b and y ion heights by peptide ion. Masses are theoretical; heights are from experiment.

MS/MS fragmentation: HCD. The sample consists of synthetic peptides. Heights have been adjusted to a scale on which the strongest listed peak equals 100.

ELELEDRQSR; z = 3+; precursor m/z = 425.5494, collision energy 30
175.12	7	y1
243.13	6	b2
262.15	3	y2
273.66	25	y4^2
331.17	36	y5^2
390.21	5	y3
395.69	58	y6^2
452.24	84	y7^2
516.76	100	y8^2
573.30	10	y9^2

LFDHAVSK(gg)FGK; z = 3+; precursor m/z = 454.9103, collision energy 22
147.11	2	y1
204.13	5	y2
261.16	10	b2
292.64	5	b5^2
340.69	4	y5^2
342.18	3	b6^2
351.20	11	y3
376.19	1	b3
390.22	1	y6^2
425.74	1	y7^2
494.27	6	y8^2
506.76	4	b8^2
513.25	2	b4
551.79	49	y9^2
580.30	2	b9^2
584.28	5	b5
593.34	4	y4
625.32	100	y10^2
680.37	20	y5
683.35	5	b6
770.38	1	b7
779.44	6	y6
850.48	4	y7

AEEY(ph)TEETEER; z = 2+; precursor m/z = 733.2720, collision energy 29
175.12	15	y1
201.09	63	b2
304.16	26	y2
330.13	25	b3
433.20	28	y3
534.25	63	y4
568.71	1	y8^2
573.16	23	b4
633.23	39	y9^2
663.29	52	y5
674.21	5	b5
697.75	8	y10^2
792.34	51	y6
803.25	3	b6
893.38	100	y7
932.29	5	b7
1033.34	1	b8
1136.41	71	y8
1265.46	42	y9

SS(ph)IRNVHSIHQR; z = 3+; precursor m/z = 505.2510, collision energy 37
175.12	18	y1
220.62	17	y3^2
277.16	3	y4^2
303.18	15	y2
320.68	11	y5^2
389.21	14	y6^2
438.74	1	y7^2
440.24	63	y3
495.77	2	y8^2
553.32	36	y4
573.82	4	y9^2
630.36	2	y10^2
640.35	100	y5
777.41	11	y6

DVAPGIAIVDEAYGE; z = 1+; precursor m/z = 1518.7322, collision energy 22
553.30	7	b6
624.34	16	b7
737.42	36	b8
782.32	10	y7
836.49	41	b9
895.40	10	y8
951.51	8	b10
966.44	14	y9
1079.53	2	y10
1080.56	35	b11
1136.55	2	y11
1151.59	82	b12
1233.60	100	y12
1304.64	26	y13
1314.66	65	b13
1371.68	16	b14

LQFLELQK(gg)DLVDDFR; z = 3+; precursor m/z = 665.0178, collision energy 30
175.12	9	y1
242.15	100	b2
322.19	73	y2
389.22	24	b3
437.21	15	y3
502.30	4	b4
552.24	51	y4
561.28	12	y8^2
615.33	5	b9^2
625.31	12	y9^2
631.34	15	b5
651.31	54	y5
681.85	32	y10^2
744.43	6	b6
746.38	23	y11^2
764.39	30	y6
802.92	22	y12^2
876.45	68	y13^2
879.42	56	y7
940.48	4	y14^2
1121.56	32	y8
1249.62	15	y9
1362.70	9	y10
1491.74	3	y11

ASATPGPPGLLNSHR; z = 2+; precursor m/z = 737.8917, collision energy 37
159.08	13	b2
175.12	11	y1
230.11	7	b3
312.18	3	y2
331.16	7	b4
399.21	7	y3
447.25	32	y8^2
495.78	83	y9^2
513.25	10	y4
524.29	4	y10^2
572.81	10	y11^2
582.29	2	b7
626.34	15	y5
739.42	4	y6
796.44	19	y7
893.50	64	y8
990.55	26	y9
1047.57	32	y10
1144.62	100	y11

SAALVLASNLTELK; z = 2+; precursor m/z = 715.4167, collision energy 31
147.11	14	y1
159.08	23	b2
230.11	92	b3
260.20	15	y2
343.20	53	b4
389.24	9	y3
442.27	28	b5
490.29	17	y4
555.35	6	b6
603.37	5	y5
626.39	4	b7
717.41	11	y6
804.45	40	y7
875.48	68	y8
940.55	3	b10
988.57	100	y9
1087.64	50	y10
1200.72	5	y11
1271.76	3	y12

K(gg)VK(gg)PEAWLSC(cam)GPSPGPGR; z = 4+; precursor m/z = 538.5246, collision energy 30
165.10	3	y3^2
175.12	4	y1
242.14	29	y5^2
292.68	2	b3^2
329.19	11	y3
334.18	2	y7^2
342.21	7	b2
386.21	23	y4
405.73	2	b5^2
441.25	5	b6^2
483.27	100	y5
486.22	2	y10^2
534.29	5	b7^2
570.30	13	y6
584.35	14	b3
590.83	5	b8^2
634.34	4	b9^2
667.35	10	y7
724.37	8	y8
742.87	14	b11^2
810.45	5	b5
881.48	7	b6
1067.56	3	b7

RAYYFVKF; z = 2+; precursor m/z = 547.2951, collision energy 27
166.09	6	y1
294.18	27	y2
391.21	2	b3
393.25	3	y3
464.76	1	b7^2
554.27	11	b4
701.34	34	b5
800.41	100	b6
928.50	6	b7